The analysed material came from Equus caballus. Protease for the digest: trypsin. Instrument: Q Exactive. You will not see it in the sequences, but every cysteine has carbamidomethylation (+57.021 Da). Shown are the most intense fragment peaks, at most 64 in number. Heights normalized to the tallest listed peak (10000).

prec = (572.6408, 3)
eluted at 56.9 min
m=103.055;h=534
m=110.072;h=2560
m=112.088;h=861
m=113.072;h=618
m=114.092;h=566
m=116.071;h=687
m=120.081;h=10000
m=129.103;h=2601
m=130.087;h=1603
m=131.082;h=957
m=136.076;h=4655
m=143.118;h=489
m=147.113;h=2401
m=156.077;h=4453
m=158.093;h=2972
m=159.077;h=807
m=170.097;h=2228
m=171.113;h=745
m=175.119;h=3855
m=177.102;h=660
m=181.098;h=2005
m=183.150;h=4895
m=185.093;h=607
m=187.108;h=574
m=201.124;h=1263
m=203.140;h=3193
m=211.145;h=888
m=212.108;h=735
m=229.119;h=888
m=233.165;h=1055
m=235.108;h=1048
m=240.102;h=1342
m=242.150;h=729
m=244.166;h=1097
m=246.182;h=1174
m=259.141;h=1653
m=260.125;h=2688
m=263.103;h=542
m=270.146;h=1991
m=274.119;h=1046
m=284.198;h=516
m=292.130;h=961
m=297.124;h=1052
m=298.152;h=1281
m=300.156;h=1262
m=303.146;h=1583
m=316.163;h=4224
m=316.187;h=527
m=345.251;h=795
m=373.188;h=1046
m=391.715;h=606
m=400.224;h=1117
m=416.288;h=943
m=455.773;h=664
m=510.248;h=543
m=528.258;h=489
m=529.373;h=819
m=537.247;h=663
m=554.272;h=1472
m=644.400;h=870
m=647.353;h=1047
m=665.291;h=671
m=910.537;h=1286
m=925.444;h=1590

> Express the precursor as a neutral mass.
Subtract 1.00728 from the m/z and multiply the result by 3: 1714.901 Da.

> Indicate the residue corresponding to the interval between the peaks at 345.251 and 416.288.
The distance between the peaks is 71.037, which fits the residue mass of alanine (A), 71.037.

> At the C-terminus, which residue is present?
K = lysine.

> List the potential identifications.
FIRETYDFDIAVVK
Conf.: 99%

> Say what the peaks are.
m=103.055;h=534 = unassigned
m=110.072;h=2560 = unassigned
m=112.088;h=861 = R-17 immonium
m=113.072;h=618 = unassigned
m=114.092;h=566 = unassigned
m=116.071;h=687 = unassigned
m=120.081;h=10000 = F immonium
m=129.103;h=2601 = y(1)-18
m=130.087;h=1603 = y(1)-17
m=131.082;h=957 = unassigned
m=136.076;h=4655 = Y immonium
m=143.118;h=489 = unassigned
m=147.113;h=2401 = y(1)
m=156.077;h=4453 = unassigned
m=158.093;h=2972 = unassigned
m=159.077;h=807 = unassigned
m=170.097;h=2228 = unassigned
m=171.113;h=745 = unassigned
m=175.119;h=3855 = unassigned
m=177.102;h=660 = unassigned
m=181.098;h=2005 = unassigned
m=183.150;h=4895 = unassigned
m=185.093;h=607 = unassigned
m=187.108;h=574 = unassigned
m=201.124;h=1263 = unassigned
m=203.140;h=3193 = unassigned
m=211.145;h=888 = unassigned
m=212.108;h=735 = unassigned
m=229.119;h=888 = unassigned
m=233.165;h=1055 = a(2)
m=235.108;h=1048 = unassigned
m=240.102;h=1342 = unassigned
m=242.150;h=729 = unassigned
m=244.166;h=1097 = unassigned
m=246.182;h=1174 = y(2)
m=259.141;h=1653 = unassigned
m=260.125;h=2688 = unassigned
m=263.103;h=542 = unassigned
m=270.146;h=1991 = unassigned
m=274.119;h=1046 = unassigned
m=284.198;h=516 = IAV internal
m=292.130;h=961 = unassigned
m=297.124;h=1052 = unassigned
m=298.152;h=1281 = unassigned
m=300.156;h=1262 = DIA internal
m=303.146;h=1583 = unassigned
m=316.163;h=4224 = unassigned
m=316.187;h=527 = unassigned
m=345.251;h=795 = y(3)
m=373.188;h=1046 = unassigned
m=391.715;h=606 = unassigned
m=400.224;h=1117 = unassigned
m=416.288;h=943 = y(4)
m=455.773;h=664 = unassigned
m=510.248;h=543 = unassigned
m=528.258;h=489 = unassigned
m=529.373;h=819 = y(5)
m=537.247;h=663 = unassigned
m=554.272;h=1472 = unassigned
m=644.400;h=870 = y(6)
m=647.353;h=1047 = b(5)
m=665.291;h=671 = unassigned
m=910.537;h=1286 = unassigned
m=925.444;h=1590 = b(7)

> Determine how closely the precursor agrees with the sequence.
The theoretical value, m/z 572.6383, yields a relative error of +4.4 ppm.

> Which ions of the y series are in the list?
y1, y2, y3, y4, y5 and y6.

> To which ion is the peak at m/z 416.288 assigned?
The peak at m/z 416.288 belongs to y(4), i.e. the last 4 residues (AVVK), charge 1+.

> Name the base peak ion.
The peak at m/z 120.081 is assigned to F immonium, which represents the immonium ion of phenylalanine.